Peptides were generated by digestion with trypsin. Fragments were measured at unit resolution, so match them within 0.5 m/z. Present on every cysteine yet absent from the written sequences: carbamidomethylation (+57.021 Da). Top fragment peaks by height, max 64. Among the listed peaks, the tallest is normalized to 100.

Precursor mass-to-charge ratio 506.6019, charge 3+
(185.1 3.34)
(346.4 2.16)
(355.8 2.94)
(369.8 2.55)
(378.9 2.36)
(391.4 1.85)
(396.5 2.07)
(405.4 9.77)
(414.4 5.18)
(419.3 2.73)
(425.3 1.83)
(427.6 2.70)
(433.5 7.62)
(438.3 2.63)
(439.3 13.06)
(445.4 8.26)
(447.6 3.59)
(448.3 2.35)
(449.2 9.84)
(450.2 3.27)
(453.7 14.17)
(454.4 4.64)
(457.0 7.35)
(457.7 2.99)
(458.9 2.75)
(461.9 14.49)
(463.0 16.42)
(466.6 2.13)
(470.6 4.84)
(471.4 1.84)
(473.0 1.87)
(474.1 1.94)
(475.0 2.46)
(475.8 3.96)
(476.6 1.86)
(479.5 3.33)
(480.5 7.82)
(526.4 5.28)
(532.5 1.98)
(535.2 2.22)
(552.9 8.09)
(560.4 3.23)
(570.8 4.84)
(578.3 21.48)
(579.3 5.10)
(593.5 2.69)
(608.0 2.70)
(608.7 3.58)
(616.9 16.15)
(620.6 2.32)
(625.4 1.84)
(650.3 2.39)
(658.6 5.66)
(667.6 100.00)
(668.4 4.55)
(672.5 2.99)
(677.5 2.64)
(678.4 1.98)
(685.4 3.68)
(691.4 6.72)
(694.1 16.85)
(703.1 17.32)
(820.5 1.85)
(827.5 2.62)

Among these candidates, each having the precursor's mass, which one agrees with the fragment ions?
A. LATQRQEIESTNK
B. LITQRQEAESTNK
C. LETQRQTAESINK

A fits best. Totals of matched b and y ions: 15 for A, 7 for B and 3 for C.

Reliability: secure
Interpreted peaks: 667.6 = y11²⁺ | 578.3 = y5 | 703.1 = y12²⁺ | 694.1 = y12-H2O²⁺ | 616.9 = y10²⁺ | 461.9 = b8-H2O²⁺ | 439.3 = y11-H2O³⁺ | 449.2 = y4 | 405.4 = b7-H2O²⁺ | 445.4 = y11³⁺ | 552.9 = y9²⁺ | 691.4 = y6 | 579.3 = y5 13C | 185.1 = b2 | 450.2 = y4 13C | 827.5 = b7